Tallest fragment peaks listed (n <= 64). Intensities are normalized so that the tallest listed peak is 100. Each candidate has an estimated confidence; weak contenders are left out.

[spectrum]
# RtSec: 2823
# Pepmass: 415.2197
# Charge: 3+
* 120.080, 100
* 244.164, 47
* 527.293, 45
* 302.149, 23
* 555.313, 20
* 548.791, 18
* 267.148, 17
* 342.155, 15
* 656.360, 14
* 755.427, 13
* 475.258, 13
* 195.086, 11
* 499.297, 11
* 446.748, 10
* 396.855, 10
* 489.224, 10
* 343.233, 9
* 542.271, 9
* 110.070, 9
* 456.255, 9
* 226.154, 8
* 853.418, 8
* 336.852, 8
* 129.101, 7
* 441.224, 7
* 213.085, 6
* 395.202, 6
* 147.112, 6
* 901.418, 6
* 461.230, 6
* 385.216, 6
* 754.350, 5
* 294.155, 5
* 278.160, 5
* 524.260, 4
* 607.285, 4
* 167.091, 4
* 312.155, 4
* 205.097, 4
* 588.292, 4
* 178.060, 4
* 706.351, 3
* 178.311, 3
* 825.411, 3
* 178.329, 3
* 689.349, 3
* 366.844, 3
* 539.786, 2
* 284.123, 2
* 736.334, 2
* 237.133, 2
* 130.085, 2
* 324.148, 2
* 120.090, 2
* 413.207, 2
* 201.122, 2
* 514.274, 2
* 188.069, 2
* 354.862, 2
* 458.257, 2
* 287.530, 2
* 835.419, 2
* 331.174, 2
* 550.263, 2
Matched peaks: immonium H = 110.070, immonium F = 120.080, y1-18 = 129.101, y1-17 = 130.085, y1 = 147.112, int(GH-28) = 167.091, int(GH) = 195.086, int(VT) = 201.122, int(FG) = 205.097, int(PD) = 213.085, y2-18 = 226.154, int(HV) = 237.133, y2 = 244.164, a2 = 267.148, y5^2 = 278.160, int(GHV) = 294.155, int(PDV) = 312.155, int(FGH) = 342.155, y3 = 343.233, int(GHVT) = 395.202, int(FGHV) = 441.224, y8^2 = 446.748, y4 = 458.257, a4 = 461.230, y9^2 = 475.258, b4 = 489.224, y10-18^2 = 539.786, y10^2 = 548.791, y5 = 555.313, b5 = 588.292, y6 = 656.360, y7 = 755.427, b8 = 901.418
Best candidate: FFGHVTPDVPK
Certainty: 0.99
Modified residues: none
Molecular formula: C60H86N14O15
Calculated mass: 1242.6397 Da
Matched intensity: 68%
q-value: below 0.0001
Neutral mass: 1242.637 Da
Peptide ends: one end was not made by the enzyme

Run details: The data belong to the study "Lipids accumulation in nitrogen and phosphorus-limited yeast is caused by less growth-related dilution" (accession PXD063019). The study covers Yarrowia lipolytica and Rhodotorula toruloides. Experimental condition: strain: IFO0880; material: cells; method: label-free data-dependent acquisition, Orbitrap Fusion Lumos. enzyme=trypsin. Fragmented by HCD.